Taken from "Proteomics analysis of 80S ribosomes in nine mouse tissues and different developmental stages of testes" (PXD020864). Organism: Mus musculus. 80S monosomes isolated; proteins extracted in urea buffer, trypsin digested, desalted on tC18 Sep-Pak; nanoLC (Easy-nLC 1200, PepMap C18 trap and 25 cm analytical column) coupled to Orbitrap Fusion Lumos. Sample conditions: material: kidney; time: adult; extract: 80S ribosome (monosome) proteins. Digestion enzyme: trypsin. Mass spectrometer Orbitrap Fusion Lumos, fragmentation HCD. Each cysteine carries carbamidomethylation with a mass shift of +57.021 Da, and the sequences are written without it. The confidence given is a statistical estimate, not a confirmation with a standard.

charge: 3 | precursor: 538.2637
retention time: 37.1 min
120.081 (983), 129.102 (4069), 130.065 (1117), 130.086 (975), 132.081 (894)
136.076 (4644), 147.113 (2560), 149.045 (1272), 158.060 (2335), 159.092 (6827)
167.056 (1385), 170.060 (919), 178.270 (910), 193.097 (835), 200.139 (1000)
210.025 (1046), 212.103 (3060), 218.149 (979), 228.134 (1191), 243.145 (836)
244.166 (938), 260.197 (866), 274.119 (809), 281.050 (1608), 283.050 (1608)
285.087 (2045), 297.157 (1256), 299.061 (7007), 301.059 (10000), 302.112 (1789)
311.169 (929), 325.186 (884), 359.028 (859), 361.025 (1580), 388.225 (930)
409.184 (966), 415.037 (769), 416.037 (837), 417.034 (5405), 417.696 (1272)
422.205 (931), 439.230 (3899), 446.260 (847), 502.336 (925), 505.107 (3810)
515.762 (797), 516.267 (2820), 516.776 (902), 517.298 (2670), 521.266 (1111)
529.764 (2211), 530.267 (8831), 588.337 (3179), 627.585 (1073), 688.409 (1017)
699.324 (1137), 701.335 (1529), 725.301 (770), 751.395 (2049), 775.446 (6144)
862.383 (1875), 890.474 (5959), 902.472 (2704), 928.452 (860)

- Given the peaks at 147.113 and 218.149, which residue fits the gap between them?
  The distance between the peaks is 71.036, which fits the residue mass of alanine (A), 71.037.

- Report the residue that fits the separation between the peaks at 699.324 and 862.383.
  The gap is 163.059, which matches tyrosine (Y), residue mass 163.063.

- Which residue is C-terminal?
  K, that is, lysine.

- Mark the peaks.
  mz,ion
147.113,y1+ +K
218.149,y2+ +A
446.260,y4+ +VE
517.298,y5+ +A
588.337,y6+ +A
751.395,y7+ +Y
699.324,b7+
862.383,b8+ +Y
129.102,y1-H2O+
130.086,y1-NH3+
200.139,y2-H2O+
120.081,Imm-F
136.076,Imm-Y

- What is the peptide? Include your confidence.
  GAFHTQGYYAAVEAK
Confidence: almost certain, 99%
Competing matches: n/a

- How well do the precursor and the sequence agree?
  The deviation from the calculated m/z of 538.2633 is +0.7 ppm.